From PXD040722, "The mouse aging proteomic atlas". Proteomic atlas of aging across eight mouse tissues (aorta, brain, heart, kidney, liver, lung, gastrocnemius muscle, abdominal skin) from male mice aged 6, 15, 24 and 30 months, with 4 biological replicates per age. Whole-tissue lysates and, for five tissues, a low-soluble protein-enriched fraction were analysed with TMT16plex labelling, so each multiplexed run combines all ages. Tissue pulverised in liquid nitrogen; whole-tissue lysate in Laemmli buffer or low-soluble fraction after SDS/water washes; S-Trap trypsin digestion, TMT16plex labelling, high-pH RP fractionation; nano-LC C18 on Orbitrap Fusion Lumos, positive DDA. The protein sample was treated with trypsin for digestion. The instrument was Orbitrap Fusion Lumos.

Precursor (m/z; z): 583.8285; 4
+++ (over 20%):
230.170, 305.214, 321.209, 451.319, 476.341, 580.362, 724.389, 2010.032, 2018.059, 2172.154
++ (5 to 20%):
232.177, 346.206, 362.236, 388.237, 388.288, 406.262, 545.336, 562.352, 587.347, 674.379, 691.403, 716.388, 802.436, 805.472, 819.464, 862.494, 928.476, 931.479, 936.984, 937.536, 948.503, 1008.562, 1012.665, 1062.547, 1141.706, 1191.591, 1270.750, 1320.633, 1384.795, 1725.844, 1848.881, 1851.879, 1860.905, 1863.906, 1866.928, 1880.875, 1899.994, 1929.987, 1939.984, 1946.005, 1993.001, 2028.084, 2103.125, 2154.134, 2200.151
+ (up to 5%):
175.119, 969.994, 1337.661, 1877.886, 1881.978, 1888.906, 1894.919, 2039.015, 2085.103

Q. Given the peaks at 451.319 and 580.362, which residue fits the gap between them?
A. Measured gap 129.043 versus residue mass 129.043: a match to glutamate (E).

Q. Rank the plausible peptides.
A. (tmtpro)-TREQENEEK(tmtpro)EK(tmtpro) [very high]

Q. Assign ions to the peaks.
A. cleaved tag (305.21), b3++ (346.21), b1+ (406.26), y1+ (451.32), b2-NH3+ (545.34), y2-H2O+ (562.35), y2+ (580.36), b3-NH3+ (674.38), b3+ (691.40), b4-NH3+ (802.44), b4+ (819.46), b5-NH3+ (931.48), b5+ (948.50), y3+ (1012.67), b6+ (1062.55), y4+ (1141.71), b7+ (1191.59), y5+ (1270.75), b8+ (1320.63), y6+ (1384.80), b10+ (1881.98)

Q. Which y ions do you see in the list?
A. y1, y2, y3, y4, y5 and y6.